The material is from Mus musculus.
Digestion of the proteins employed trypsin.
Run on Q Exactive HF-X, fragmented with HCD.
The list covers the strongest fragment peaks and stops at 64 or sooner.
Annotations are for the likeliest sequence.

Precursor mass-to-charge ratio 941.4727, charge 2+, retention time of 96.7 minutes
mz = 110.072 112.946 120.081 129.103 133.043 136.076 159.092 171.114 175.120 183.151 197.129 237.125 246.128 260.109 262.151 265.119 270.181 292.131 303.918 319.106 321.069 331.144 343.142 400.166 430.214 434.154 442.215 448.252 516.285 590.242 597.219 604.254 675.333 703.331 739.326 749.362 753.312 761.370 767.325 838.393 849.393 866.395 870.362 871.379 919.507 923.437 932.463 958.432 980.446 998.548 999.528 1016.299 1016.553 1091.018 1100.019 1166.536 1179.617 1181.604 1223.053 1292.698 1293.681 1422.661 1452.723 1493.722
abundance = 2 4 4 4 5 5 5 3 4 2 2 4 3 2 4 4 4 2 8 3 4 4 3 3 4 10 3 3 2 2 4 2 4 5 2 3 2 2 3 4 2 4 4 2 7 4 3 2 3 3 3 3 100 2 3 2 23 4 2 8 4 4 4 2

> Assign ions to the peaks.
- y1 +R, 175.12
- y2 +S, 262.15
- y4 +SV, 448.25
- y9, 919.51
- y10 +P, 1016.55
- y11 +Y, 1179.62
- y12 +L, 1292.70
- y13 +C(cam), 1452.72
- b2 +GL, 171.11
- b3 +V, 270.18
- b4 +C(cam), 430.21
- b5 +C(cam), 590.24
- b6 +L, 703.33
- b7 +Y, 866.40
- y10-H2O, 998.55
- y10-NH3, 999.53
- a6, 675.33
- a7, 838.39
- precursor-H2O²⁺, 932.46
- int(VC(cam)), 260.11
- int(C(cam)C(cam)), 321.07
- int(C(cam)C(cam)L), 434.15
- int(C(cam)C(cam)LY), 597.22
- Imm-F, 120.08
- Imm-C(cam), 133.04
- Imm-Y, 136.08

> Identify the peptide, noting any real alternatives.
GLVC(cam)C(cam)LYPPGAFVSVSR, secure

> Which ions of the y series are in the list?
y1, y2, y4, y9, y10, y11, y12 and y13.

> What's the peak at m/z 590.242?
The ion at m/z 590.242 is b5, corresponding to the first 5 residues (GLVCC), charge 1+.

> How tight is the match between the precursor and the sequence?
The theoretical m/z is 941.4711, which gives an error of +1.7 ppm.